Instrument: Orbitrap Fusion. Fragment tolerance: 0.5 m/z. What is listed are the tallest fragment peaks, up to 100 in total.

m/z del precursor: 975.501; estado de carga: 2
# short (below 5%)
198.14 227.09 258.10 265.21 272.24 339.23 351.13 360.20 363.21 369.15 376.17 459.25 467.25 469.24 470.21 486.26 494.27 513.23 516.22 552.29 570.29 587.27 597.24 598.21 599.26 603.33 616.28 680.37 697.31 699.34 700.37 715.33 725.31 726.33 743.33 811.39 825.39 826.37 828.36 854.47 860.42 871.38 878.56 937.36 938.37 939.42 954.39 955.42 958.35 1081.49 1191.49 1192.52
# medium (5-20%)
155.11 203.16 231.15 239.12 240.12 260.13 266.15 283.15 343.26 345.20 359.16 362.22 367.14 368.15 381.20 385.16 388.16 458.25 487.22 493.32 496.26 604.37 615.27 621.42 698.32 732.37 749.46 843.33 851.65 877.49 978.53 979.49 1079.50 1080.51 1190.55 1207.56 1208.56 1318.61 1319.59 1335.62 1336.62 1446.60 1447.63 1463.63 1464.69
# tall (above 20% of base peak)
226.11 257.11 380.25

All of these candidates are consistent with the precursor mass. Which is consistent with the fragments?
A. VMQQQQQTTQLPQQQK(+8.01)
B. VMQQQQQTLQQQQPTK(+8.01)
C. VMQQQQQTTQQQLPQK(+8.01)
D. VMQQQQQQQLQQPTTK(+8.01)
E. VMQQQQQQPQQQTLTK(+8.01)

Option: C; peptide: VMQQQQQTTQQQLPQK(+8.01). Totals of matched b and y ions: 18 for A, 15 for B, 21 for C, 14 for D and 19 for E.

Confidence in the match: 99%
Ions assigned:
ion	m/z
y1	155.11
a2	203.16
b2	231.15
y2-18	265.21
y2-17	266.15
y2	283.15
b3	359.16
b3 isotope	360.20
y3-18	362.22
y3	380.25
y3 isotope	381.20
b4-18	469.24
b4	487.22
y4	493.32
y4 isotope	494.27
a5	587.27
b5-18	597.24
b5-17	598.21
y5-18	603.33
b5	615.27
b5 isotope	616.28
y5	621.42
a6	715.33
b6-18	725.31
b6	743.33
y6	749.46
a7	843.33
b7-17	854.47
b7	871.38
y7	877.49
y7 isotope	878.56
b8-18	954.39
y8	978.53
y8 isotope	979.49
y9	1079.50
y9 isotope	1080.51
y10	1207.56
y10 isotope	1208.56
y11	1335.62
y11 isotope	1336.62